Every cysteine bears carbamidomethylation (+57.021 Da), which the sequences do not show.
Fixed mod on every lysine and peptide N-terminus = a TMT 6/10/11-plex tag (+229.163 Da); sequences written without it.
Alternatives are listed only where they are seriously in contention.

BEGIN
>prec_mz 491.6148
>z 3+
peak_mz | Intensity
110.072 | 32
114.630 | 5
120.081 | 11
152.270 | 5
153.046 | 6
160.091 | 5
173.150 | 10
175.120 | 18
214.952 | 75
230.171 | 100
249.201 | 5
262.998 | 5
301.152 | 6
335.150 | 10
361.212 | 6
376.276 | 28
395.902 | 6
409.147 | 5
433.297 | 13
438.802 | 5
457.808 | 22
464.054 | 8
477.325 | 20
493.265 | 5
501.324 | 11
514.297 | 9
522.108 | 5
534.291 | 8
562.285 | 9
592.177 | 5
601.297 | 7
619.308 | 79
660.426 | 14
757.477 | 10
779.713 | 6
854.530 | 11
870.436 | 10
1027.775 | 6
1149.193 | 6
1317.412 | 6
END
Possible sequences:
1. MNSGPPGLGGK, probability 99%
Theoretical neutral mass: 1471.8223 Da | Mass error: +0.2 ppm | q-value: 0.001 | Protein: Ribosome biogenesis regulatory protein homolog (RRS1, Q15050) | Protein positions: 342-352 | Protein's organism: Homo sapiens | Observed mass: 1471.823 Da | Stretches of unproven order: N2-S3, L8-G9
Peak annotations: {"230.171": "whole tag", "361.212": "b1", "376.276": "y1", "433.297": "y2", "534.291": "a3", "562.285": "b3", "601.297": "b4-H2O", "619.308": "b4", "660.426": "y5", "757.477": "y6", "854.530": "y7", "870.436": "b7"}

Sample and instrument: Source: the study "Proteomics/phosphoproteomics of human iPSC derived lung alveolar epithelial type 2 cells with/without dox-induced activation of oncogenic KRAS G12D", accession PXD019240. Source organism: Homo sapiens. Sample details: strain: iPSC line with NKX2-1 GFP and SFTPC tdTomato reporters; material: iPSC-derived alveolar epithelial type 2 cells; genotype: doxycycline-inducible KRAS G12D in AAVS1; extract: whole proteome; tmt mix: doxycycline vs vehicle. Cleaved with trypsin. Instrument | Q Exactive HF-X. The peak lists were processed by MaxQuant, which moves fragments of known charge to their 1+ m/z.